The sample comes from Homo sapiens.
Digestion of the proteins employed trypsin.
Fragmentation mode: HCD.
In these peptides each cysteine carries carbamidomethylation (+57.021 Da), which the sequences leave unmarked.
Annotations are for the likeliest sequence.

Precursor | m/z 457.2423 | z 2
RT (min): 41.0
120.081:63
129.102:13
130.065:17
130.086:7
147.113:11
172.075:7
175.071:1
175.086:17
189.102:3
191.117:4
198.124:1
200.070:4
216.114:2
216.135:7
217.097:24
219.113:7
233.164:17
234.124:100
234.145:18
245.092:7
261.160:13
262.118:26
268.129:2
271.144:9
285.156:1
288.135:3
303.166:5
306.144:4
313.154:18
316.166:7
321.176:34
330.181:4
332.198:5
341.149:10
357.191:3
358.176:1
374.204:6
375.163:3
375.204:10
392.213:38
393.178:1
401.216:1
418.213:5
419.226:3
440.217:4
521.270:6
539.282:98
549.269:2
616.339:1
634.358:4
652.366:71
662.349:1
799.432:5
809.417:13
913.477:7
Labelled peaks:
147.113	y1
234.145	y2
321.176	y3
392.213	y4
539.282	y5
652.366	y6
799.432	y7
262.118	b2
375.204	b3
129.102	y1-H2O
130.086	y1-NH3
216.135	y2-H2O
303.166	y3-H2O
374.204	y4-H2O
521.270	y5-H2O
634.358	y6-H2O
245.092	b2-NH3
357.191	b3-H2O
358.176	b3-NH3
234.124	a2
913.477	parent
175.071	internal SS
191.117	internal FA-CO
219.113	internal FA
233.164	internal FI-CO
261.160	internal FI
288.135	internal FAS-H2O
306.144	internal FAS
332.198	internal IFA
393.178	internal FASS
419.226	internal IFAS
120.081	immonium F
Assignment: NFIFASSK 99%
Mods: none | Bond coverage: 7 of 7 | Source protein: Zinc finger MYM-type protein 5 (ZMYM5, Q9UJ78) | Position in protein: 81-88 | Taxon: Homo sapiens | Order not fixed by the main ion series: none